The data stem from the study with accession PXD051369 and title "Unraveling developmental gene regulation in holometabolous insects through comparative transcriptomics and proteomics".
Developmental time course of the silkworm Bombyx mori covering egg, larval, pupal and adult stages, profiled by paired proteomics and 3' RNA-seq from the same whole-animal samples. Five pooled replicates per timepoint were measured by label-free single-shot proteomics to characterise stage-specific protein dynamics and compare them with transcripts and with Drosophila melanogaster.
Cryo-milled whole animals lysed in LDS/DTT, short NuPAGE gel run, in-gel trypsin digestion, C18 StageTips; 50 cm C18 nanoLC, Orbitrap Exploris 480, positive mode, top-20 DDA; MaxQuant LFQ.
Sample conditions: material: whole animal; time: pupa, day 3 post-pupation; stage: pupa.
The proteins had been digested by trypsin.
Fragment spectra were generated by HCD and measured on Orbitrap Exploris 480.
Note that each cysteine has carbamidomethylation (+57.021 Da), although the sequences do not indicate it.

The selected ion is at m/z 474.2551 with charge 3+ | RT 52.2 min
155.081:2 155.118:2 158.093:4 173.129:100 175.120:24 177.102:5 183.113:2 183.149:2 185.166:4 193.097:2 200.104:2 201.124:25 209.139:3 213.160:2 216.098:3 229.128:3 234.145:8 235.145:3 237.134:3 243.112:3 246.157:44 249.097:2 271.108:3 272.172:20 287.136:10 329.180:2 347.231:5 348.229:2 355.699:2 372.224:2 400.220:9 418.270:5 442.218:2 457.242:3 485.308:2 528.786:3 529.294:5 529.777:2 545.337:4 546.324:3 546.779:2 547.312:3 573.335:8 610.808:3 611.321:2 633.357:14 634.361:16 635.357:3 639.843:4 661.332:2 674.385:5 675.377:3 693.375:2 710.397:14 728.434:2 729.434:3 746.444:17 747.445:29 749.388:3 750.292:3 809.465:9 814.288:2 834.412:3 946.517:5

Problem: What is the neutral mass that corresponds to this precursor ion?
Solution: 1419.743 Da, which is the difference m/z − 1.00728 multiplied by 3.

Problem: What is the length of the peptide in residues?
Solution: Number of residues: 13.

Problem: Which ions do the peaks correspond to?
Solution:
y(1)	175.120
y(5)	573.335
y(6)	710.397
y(6)++	355.699
y(7)	809.465
y(8)	946.517
y(10)++	611.321
y(11)++	639.843
b(3)	200.104
y(1)-NH3	158.093
y(6)-NH3	693.375
y(9)-H2O++	528.786

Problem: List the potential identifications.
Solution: AAGFQHVHGLLDR (99%)

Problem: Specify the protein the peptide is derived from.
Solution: Phenylalanine--tRNA ligase beta subunit (FRSB, E0D4V7), residues 502 to 514.